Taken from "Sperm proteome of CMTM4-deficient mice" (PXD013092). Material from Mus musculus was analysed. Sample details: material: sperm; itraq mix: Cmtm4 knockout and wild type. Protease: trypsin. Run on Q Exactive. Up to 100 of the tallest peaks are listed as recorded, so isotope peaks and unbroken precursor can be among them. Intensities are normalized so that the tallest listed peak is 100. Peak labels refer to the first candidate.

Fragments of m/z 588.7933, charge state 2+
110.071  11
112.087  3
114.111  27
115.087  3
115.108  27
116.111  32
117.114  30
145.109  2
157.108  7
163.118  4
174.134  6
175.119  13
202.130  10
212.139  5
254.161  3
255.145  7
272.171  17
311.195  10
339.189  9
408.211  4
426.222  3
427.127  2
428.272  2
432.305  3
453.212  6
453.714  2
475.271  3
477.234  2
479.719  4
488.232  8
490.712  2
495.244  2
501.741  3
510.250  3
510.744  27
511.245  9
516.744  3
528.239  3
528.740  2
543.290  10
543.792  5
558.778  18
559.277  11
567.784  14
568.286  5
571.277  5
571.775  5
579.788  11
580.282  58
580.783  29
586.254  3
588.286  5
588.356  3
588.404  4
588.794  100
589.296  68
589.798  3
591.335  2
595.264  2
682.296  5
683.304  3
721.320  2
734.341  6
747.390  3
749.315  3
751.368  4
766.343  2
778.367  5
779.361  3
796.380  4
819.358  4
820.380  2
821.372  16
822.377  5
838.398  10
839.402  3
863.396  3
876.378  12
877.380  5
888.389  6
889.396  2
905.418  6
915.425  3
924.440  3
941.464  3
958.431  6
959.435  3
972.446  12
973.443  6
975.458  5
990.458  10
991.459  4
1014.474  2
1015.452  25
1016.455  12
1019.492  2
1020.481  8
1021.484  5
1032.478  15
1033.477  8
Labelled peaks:
110.071 imm H
112.087 imm R-NH3
114.111 reporter ion
115.108 reporter ion
116.111 reporter ion
117.114 reporter ion
145.109 whole tag
157.108 y1-H2O
174.134 a1
175.119 y1
202.130 b1
254.161 y2-H2O
255.145 y2-NH3
272.171 y2
311.195 a2
339.189 b2
408.211 b3-H2O
426.222 b3
428.272 y3
453.212 b6²⁺
453.714 b6²⁺ isotope
479.719 y7-NH3²⁺
488.232 y7²⁺
501.741 b7²⁺
579.788 p-H2O²⁺
580.282 p-NH3²⁺
580.783 p-NH3²⁺ isotope
586.254 b4
588.794 p²⁺
589.296 p²⁺ isotope
589.798 p²⁺ 2nd isotope
591.335 y4
721.320 a5
734.341 y5-NH3
749.315 b5
751.368 y5
820.380 y6-H2O
821.372 y6-NH3
822.377 y6-NH3 isotope
838.398 y6
839.402 y6 isotope
888.389 b6-NH3
889.396 b6-NH3 isotope
905.418 b6
958.431 y7-NH3
959.435 y7-NH3 isotope
975.458 y7
Hits:
1. (+144.10)-GHSC(+57.02)YRPR (0.99)
Formula: C46[13C]3H77N18[15N]O13S; Calculated monoisotopic mass: 1175.5740 Da; Cleavages seen: 7 of 7; Protein: Small ribosomal subunit protein eS6 (Rps6, P62754); Protein positions: 80-87